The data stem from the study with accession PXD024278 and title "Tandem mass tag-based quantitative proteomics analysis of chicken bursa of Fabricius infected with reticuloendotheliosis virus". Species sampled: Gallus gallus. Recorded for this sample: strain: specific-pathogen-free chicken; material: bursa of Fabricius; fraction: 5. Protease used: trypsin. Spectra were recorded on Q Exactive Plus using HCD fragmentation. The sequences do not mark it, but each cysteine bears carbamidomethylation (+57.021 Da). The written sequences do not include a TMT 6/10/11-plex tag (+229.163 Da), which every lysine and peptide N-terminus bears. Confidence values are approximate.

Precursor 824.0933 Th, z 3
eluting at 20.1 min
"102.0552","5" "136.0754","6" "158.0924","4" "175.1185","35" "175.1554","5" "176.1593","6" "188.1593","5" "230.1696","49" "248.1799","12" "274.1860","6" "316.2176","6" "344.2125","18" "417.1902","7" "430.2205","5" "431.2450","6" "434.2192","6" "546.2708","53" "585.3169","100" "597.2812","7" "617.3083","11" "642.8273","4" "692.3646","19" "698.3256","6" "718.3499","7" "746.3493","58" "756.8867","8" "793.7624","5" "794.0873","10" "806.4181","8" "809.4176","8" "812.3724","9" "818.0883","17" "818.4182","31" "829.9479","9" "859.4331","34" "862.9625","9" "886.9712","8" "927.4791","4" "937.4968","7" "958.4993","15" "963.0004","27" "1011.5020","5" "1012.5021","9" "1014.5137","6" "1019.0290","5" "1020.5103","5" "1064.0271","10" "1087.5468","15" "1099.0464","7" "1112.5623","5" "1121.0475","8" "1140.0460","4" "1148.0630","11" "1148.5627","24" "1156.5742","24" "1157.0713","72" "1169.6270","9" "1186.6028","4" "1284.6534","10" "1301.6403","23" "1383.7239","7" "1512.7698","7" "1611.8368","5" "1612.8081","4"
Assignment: NSDAEIVEVDKNTYCVR
Reliability: very strong, 99%
Molecular formula: C99[13C]8H174N26[15N]2O36S
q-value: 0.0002
Fragment matches: 175.12 -> y1+, 274.19 -> y2+, 434.22 -> y3+, 597.28 -> y4+, 698.33 -> y5+, 812.37 -> y6+, 1169.63 -> y7+, 585.32 -> y7++, 1284.65 -> y8+, 642.83 -> y8++, 1383.72 -> y9+, 692.36 -> y9++, 1512.77 -> y10+, 756.89 -> y10++, 1611.84 -> y11+, 806.42 -> y11++, 862.96 -> y12++, 927.48 -> y13++, 963.00 -> y14++, 1020.51 -> y15++, 1064.03 -> y16++, 344.21 -> b1+, 431.25 -> b2+, 546.27 -> b3+, 617.31 -> b4+, 746.35 -> b5+, 859.43 -> b6+, 958.50 -> b7+, 1087.55 -> b8+, 1186.60 -> b9+, 1301.64 -> b10+, 829.95 -> b11++, 886.97 -> b12++, 937.50 -> b13++, 1019.03 -> b14++, 1099.05 -> b15++, 1148.56 -> b16++, 158.09 -> y1-NH3+, 417.19 -> y3-NH3+, 1011.50 -> y15-H2O++, 316.22 -> a1+, 718.35 -> a5+, 818.09 -> precursor-H2O+++, 818.42 -> precursor-NH3+++, 102.06 -> immonium E, 136.08 -> immonium Y, 230.17 -> cleaved tag